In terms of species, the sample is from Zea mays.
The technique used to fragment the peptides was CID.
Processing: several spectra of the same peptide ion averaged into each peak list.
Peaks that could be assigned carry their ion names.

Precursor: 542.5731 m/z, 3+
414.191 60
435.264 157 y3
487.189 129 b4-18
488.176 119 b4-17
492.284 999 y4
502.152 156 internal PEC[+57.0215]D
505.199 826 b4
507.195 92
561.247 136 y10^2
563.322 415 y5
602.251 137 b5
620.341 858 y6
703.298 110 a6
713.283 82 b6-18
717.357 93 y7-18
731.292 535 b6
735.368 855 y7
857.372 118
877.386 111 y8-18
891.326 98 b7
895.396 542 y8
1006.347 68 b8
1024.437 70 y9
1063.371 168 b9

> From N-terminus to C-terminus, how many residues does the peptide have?
14 residues in total.

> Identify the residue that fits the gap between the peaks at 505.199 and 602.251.
They sit 97.052 apart, and that matches proline (P) (residue mass 97.053).

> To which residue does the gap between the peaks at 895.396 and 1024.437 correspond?
Gap of 129.041 observed, consistent with residue mass 129.043 for glutamate (E).

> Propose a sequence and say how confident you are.
KDTC[+57.0215]PEC[+57.0215]DGAGFIR, probability 99%

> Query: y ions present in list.
y3, y4, y5, y6, y7, y8, y9 and y10.